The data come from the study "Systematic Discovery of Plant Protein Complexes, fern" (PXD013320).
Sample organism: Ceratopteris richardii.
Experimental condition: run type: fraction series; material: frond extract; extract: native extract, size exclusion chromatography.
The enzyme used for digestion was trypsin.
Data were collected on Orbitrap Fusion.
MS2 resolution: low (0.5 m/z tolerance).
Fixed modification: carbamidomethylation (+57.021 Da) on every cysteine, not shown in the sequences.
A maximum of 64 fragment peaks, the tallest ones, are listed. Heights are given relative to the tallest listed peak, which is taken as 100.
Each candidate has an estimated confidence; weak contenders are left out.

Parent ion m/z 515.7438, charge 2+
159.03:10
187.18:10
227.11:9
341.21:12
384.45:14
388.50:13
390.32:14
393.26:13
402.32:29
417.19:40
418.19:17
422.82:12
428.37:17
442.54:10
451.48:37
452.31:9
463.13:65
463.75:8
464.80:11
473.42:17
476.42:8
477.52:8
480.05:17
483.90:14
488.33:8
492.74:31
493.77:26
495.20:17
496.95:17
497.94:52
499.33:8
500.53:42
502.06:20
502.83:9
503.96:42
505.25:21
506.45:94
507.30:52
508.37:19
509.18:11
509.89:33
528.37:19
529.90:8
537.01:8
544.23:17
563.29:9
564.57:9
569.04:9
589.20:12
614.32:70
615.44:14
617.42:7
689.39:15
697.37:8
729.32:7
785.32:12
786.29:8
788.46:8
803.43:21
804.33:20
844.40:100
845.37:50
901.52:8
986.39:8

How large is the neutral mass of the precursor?
The neutral mass is 1029.473 Da, from (m/z − 1.00728) × 2.

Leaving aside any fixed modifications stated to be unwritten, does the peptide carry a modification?
No, none to report.

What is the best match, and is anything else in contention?
1) SVDDPEAAAR | very high

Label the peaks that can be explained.
mz,ion
614.32,y6
729.32,y7 +D
844.40,y8 +D
422.82,y8 2+
187.18,b2 +SV
417.19,b4 +DD
785.32,b8
697.37,b7-NH3
159.03,a2
506.45,parent-H2O 2+
615.44,y6 M+1
845.37,y8 M+1

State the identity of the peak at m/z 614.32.
The annotation at m/z 614.32 is y6, which stands for the last 6 residues (PEAAAR), charge 1+.